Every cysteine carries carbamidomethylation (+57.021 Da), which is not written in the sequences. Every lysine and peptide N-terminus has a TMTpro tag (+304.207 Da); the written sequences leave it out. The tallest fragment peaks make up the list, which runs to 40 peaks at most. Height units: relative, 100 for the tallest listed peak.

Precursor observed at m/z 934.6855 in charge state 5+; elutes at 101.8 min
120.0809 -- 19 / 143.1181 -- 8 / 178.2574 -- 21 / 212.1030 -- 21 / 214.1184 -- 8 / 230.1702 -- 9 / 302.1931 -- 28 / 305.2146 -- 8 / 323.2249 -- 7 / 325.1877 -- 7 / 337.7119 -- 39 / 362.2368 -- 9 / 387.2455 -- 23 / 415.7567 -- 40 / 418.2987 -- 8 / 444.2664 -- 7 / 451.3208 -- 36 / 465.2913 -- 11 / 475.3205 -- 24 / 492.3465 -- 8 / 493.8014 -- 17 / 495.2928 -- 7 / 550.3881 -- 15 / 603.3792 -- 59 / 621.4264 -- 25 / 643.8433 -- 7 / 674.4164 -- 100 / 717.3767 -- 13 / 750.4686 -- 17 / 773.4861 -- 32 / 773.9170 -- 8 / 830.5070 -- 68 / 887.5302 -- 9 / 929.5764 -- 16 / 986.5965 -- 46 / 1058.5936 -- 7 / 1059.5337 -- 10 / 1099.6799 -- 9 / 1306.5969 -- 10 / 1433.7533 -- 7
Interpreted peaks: {"immonium F": 120.08, "internal PN": 212.10, "internal VN": 214.12, "cleaved tag": 305.21, "internal PNL": 325.19, "b1": 362.24, "y5++": 444.27, "y1": 451.32, "b2": 475.32, "internal PNLGL": 495.29, "y2": 550.39, "b3": 603.38, "y3": 621.43, "y9++": 643.84, "b4": 674.42, "y10++": 717.38, "y4": 750.47, "b5": 773.49, "y11++": 773.92, "b6": 830.51, "y5": 887.53, "b7": 929.58, "b8": 986.60, "y7": 1058.59, "y16++": 1059.53, "b9": 1099.68, "y10": 1433.75}
Peptide call: GLQAVGVGIFPNLGLVNHDCWPNCTVIFNNGNHEAVK
Confidence: firm
Modified residues: only the fixed ones; Molecular formula: C196[13C]14H324N54[15N]4O58S2; Theoretical neutral mass: 4668.3979 Da; Matched intensity: 72%; Precursor neutral mass: 4668.391 Da; Residues the ladder does not order: F10-W21, P22-V26, G31-N32

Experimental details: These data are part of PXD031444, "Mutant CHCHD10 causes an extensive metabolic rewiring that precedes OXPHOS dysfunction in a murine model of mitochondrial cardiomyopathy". The sample is from Mus musculus. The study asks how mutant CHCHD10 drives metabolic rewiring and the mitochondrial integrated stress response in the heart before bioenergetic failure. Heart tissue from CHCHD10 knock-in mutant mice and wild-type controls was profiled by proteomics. Conditions of this sample: material: heart. Digestion enzyme: trypsin. Instrument = Orbitrap Fusion Lumos; fragmentation = HCD.